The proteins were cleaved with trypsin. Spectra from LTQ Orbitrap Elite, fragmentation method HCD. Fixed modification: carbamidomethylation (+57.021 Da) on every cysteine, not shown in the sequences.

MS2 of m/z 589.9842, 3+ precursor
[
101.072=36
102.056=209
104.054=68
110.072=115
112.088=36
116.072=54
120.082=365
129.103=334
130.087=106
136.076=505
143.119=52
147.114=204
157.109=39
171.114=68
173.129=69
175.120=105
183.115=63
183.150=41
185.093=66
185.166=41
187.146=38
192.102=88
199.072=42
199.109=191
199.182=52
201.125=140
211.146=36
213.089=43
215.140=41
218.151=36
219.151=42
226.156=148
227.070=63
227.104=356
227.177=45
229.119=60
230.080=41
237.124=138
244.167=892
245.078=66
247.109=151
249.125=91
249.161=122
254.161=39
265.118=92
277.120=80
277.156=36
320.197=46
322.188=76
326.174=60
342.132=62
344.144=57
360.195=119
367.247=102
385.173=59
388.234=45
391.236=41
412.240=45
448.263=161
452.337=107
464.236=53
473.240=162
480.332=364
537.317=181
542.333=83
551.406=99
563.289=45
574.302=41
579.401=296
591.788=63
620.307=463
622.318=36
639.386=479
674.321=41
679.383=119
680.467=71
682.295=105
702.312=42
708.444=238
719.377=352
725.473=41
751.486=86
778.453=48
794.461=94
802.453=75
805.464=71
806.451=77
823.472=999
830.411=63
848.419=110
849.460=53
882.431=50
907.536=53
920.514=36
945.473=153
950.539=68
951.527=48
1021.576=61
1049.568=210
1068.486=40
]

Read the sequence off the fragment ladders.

The precursor at m/z 589.9842 with charge 3+ has a neutral mass of 1766.931 Da.

y fragments, read from the C-terminus, starting with one water and one proton (19.018):
y1 147.114: +128.096 = K
y2 244.167: +97.053 = P
y3 391.236: +147.069 = F
y5 563.289: +172.053 = a gap (could be D + G, in either order)
y6 620.307: +57.018 = G
y7 719.377: +99.070 = V
y8 848.419: +129.042 = E
y9 945.473: +97.054 = P
Subtract the last y ion from the whole peptide (MH+): 822.47 = a gap, left open

b ladder as read from the N-terminus, with a proton (1.007) as the base:
b2 254.161: +253.154 = a gap (could be P + R, in either order)
b3 367.247: +113.086 = L/I
b4 480.332: +113.085 = L/I
b5 579.401: +99.069 = V
b6 708.444: +129.043 = E
b7 823.472: +115.028 = D
b9 1049.568: +226.096 = a gap (could be E + P, in either order)

Combined: [253.154 Da]LLVEDPEVG[172.053 Da]FPK. These steps give only the mass of each gap. I and L are not distinguished.

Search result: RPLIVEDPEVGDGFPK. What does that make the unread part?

The gap of 253.154 is RP, calculated 253.154.
The gap of 172.053 is DG, calculated 172.048.
Whole peptide: calculated 1766.920 Da, measured 1766.931.

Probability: 99%
Fragment ions:
102.056: immonium E
112.088: immonium R-NH3
120.082: immonium F
129.103: y1-H2O
130.087: y1-NH3
147.114: y1
175.120: b3-H2O(2+)
183.150: internal PL-CO
185.093: internal DP-CO
199.109: internal PE-CO
199.182: internal LI-CO
201.125: internal VE-CO
211.146: internal PL
213.089: internal DP
226.156: y2-H2O
227.104: internal PE
227.177: internal LI
229.119: internal VE
230.080: internal GDG
244.167: y2
245.078: internal ED
254.161: b2
326.174: internal PEV
342.132: internal EDP
344.144: internal VED
360.195: y7(2+)
367.247: b3
391.236: y3
412.240: b7(2+)
452.337: a4
464.236: y9-H2O(2+)
473.240: y9(2+)
480.332: b4
551.406: a5
563.289: y5
579.401: b5
620.307: y6
708.444: b6
719.377: y7
805.464: b7-H2O
806.451: b7-NH3
823.472: b7
830.411: y8-H2O
848.419: y8
945.473: y9
1021.576: a9
1049.568: b9